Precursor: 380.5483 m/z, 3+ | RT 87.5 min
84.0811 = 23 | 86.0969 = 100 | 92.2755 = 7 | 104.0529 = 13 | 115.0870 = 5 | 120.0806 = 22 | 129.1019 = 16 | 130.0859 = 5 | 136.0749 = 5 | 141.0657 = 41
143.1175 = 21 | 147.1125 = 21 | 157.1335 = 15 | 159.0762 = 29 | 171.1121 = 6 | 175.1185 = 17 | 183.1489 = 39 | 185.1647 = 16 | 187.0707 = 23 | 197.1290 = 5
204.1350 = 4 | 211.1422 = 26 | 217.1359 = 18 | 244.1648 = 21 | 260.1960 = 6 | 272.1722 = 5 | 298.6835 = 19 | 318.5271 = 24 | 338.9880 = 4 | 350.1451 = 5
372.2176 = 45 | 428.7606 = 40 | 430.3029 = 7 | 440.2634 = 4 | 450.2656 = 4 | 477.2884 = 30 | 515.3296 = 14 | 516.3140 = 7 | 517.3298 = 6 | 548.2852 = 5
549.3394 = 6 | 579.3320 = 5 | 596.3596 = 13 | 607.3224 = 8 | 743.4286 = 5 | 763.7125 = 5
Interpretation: ADPLFPARPR 99%
Mods: none; Molecular formula: C52H82N16O13; Backbone bonds with an ion: 6 of 9; Source protein: 60S ribosomal protein L7a (THAPS_269961, B5YM44); Location: 22-31
Assignments:
84.0811 = 23 <unknown> | 86.0969 = 100 <L/I immonium> | 92.2755 = 7 <unknown> | 104.0529 = 13 <unknown> | 115.0870 = 5 <unknown> | 120.0806 = 22 <F immonium> | 129.1019 = 16 <unknown> | 130.0859 = 5 <unknown> | 136.0749 = 5 <unknown> | 141.0657 = 41 <unknown>
143.1175 = 21 <unknown> | 147.1125 = 21 <unknown> | 157.1335 = 15 <unknown> | 159.0762 = 29 <a2> | 171.1121 = 6 <unknown> | 175.1185 = 17 <y1> | 183.1489 = 39 <internal PL-CO> | 185.1647 = 16 <unknown> | 187.0707 = 23 <b2> | 197.1290 = 5 <unknown>
204.1350 = 4 <unknown> | 211.1422 = 26 <internal PL> | 217.1359 = 18 <unknown> | 244.1648 = 21 <unknown> | 260.1960 = 6 <unknown> | 272.1722 = 5 <y2> | 298.6835 = 19 <y5++> | 318.5271 = 24 <y8+++> | 338.9880 = 4 <unknown> | 350.1451 = 5 <unknown>
372.2176 = 45 <y6++> | 428.7606 = 40 <y7++> | 430.3029 = 7 <unknown> | 440.2634 = 4 <unknown> | 450.2656 = 4 <unknown> | 477.2884 = 30 <y8++> | 515.3296 = 14 <unknown> | 516.3140 = 7 <unknown> | 517.3298 = 6 <unknown> | 548.2852 = 5 <unknown>
549.3394 = 6 <unknown> | 579.3320 = 5 <y5-NH3> | 596.3596 = 13 <y5> | 607.3224 = 8 <unknown> | 743.4286 = 5 <y6> | 763.7125 = 5 <unknown>

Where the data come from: Recorded for this sample: organism: Thalassiosira pseudonana; strain: CCMP1335; material: whole cells; treatment: zinc added (no cobalt); time: log phase; medium: EDTA-buffered trace metal seawater medium. Proteolysis: trypsin. MS used: Q Exactive.